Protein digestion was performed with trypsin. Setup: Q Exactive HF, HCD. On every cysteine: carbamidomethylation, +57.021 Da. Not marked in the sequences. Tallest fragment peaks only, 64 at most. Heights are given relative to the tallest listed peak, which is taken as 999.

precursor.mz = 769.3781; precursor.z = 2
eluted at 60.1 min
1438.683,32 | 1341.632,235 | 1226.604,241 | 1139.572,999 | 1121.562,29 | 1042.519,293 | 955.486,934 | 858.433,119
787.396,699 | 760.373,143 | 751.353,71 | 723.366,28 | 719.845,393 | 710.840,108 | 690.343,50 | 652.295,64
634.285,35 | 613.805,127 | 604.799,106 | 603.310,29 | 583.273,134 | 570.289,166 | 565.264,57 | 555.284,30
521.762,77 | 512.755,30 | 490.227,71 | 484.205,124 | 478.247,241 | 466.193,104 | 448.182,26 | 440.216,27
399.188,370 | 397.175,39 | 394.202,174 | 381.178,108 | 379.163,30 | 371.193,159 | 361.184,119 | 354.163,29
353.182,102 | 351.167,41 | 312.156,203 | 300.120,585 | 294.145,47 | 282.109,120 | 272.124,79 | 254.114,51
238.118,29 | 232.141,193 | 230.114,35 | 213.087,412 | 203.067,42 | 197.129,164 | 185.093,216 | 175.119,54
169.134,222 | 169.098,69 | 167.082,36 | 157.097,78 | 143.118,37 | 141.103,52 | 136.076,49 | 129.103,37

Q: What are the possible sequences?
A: {"VPDSPSPAPSLEEGR": "99%"}

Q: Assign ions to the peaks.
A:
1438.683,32 y14 | 1341.632,235 y13 | 1226.604,241 y12 | 1139.572,999 y11 | 1121.562,29 y11-H2O | 1042.519,293 y10 | 955.486,934 y9 | 858.433,119 y8
787.396,699 y7 | 760.373,143 p-H2O^2 | 751.353,71 unknown | 723.366,28 unknown | 719.845,393 y14^2 | 710.840,108 y14-H2O^2 | 690.343,50 y6 | 652.295,64 unknown
634.285,35 unknown | 613.805,127 y12^2 | 604.799,106 y12-H2O^2 | 603.310,29 y5 | 583.273,134 b6 | 570.289,166 y11^2 | 565.264,57 b6-H2O | 555.284,30 unknown
521.762,77 y10^2 | 512.755,30 y10-H2O^2 | 490.227,71 y4 | 484.205,124 internal PDSPS | 478.247,241 y9^2 | 466.193,104 unknown | 448.182,26 unknown | 440.216,27 unknown
399.188,370 b4 | 397.175,39 internal PDSP | 394.202,174 y7^2 | 381.178,108 b4-H2O | 379.163,30 unknown | 371.193,159 a4 | 361.184,119 y3 | 354.163,29 unknown
353.182,102 internal PSPA | 351.167,41 unknown | 312.156,203 b3 | 300.120,585 internal PDS | 294.145,47 b3-H2O | 282.109,120 internal PDS-H2O | 272.124,79 internal SPS | 254.114,51 internal SPS-H2O
238.118,29 unknown | 232.141,193 y2 | 230.114,35 unknown | 213.087,412 internal PD | 203.067,42 internal DS | 197.129,164 b2 | 185.093,216 internal SP | 175.119,54 y1
169.134,222 a2 | 169.098,69 internal PA | 167.082,36 internal SP-H2O | 157.097,78 internal SP-CO | 143.118,37 unknown | 141.103,52 internal PA-CO | 136.076,49 unknown | 129.103,37 unknown

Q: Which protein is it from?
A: Dachshund homolog 1 (DACH1, Q9UI36), residues 488 to 502.

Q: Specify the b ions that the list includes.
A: b2, b3, b4 and b6.

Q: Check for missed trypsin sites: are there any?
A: None present.

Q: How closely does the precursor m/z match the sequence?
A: m/z calculated: 769.3783. Resulting error: -0.2 ppm.